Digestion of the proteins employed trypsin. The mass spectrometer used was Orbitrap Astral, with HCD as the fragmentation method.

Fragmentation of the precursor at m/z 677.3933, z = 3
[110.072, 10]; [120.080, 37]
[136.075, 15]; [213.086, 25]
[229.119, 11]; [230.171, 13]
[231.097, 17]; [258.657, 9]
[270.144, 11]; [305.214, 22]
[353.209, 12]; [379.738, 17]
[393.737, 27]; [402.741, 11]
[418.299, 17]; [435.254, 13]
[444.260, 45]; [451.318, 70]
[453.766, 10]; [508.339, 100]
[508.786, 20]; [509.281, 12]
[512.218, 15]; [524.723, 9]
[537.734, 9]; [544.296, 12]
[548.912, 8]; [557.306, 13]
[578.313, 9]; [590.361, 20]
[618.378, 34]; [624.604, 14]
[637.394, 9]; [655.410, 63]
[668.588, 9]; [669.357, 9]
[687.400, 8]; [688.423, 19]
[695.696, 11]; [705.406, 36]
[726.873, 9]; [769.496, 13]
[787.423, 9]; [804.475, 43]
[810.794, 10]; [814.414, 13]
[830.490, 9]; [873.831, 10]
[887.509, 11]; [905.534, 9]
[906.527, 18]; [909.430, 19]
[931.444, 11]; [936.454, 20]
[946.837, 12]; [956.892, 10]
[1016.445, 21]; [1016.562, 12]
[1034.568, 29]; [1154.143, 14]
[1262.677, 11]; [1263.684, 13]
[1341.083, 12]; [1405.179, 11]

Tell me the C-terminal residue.
Lysine, i.e. K.

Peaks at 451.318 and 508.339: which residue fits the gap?
The residue mass of glycine (G) is 57.021, which matches the gap of 57.021.

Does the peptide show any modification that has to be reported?
Yes: a TMTpro tag on the N-terminus and a TMTpro tag on K13.

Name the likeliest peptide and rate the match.
(tmtpro)-LAESVTEVEIFGK(tmtpro)
Probability correct: 0.99
Alternatives: nothing close

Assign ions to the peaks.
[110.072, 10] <?>; [120.080, 37] <immonium F>
[136.075, 15] <?>; [213.086, 25] <internal TE-H2O>
[229.119, 11] <internal EV>; [230.171, 13] <?>
[231.097, 17] <internal TE>; [258.657, 9] <?>
[270.144, 11] <?>; [305.214, 22] <tag ion>
[353.209, 12] <?>; [379.738, 17] <?>
[393.737, 27] <?>; [402.741, 11] <?>
[418.299, 17] <b1>; [435.254, 13] <?>
[444.260, 45] <?>; [451.318, 70] <y1>
[453.766, 10] <?>; [508.339, 100] <y2>
[508.786, 20] <?>; [509.281, 12] <?>
[512.218, 15] <?>; [524.723, 9] <?>
[537.734, 9] <?>; [544.296, 12] <?>
[548.912, 8] <?>; [557.306, 13] <?>
[578.313, 9] <?>; [590.361, 20] <?>
[618.378, 34] <b3>; [624.604, 14] <?>
[637.394, 9] <y3-H2O>; [655.410, 63] <y3>
[668.588, 9] <?>; [669.357, 9] <?>
[687.400, 8] <b4-H2O>; [688.423, 19] <?>
[695.696, 11] <?>; [705.406, 36] <b4>
[726.873, 9] <?>; [769.496, 13] <?>
[787.423, 9] <?>; [804.475, 43] <b5>
[810.794, 10] <?>; [814.414, 13] <?>
[830.490, 9] <?>; [873.831, 10] <?>
[887.509, 11] <b6-H2O>; [905.534, 9] <b6>
[906.527, 18] <?>; [909.430, 19] <?>
[931.444, 11] <?>; [936.454, 20] <?>
[946.837, 12] <?>; [956.892, 10] <?>
[1016.445, 21] <?>; [1016.562, 12] <b7-H2O>
[1034.568, 29] <b7>; [1154.143, 14] <?>
[1262.677, 11] <b9>; [1263.684, 13] <b9 isotope>
[1341.083, 12] <?>; [1405.179, 11] <?>

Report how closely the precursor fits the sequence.
Error in ppm: -0.6 (calculated m/z 677.3937).

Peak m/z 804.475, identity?
mz=804.475; ion=b5; description=the first 5 residues (LAESV), charge 1+

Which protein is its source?
Cytoplasmic dynein 1 heavy chain 1 (DYNC1H1, Q14204), residues 1717 to 1729.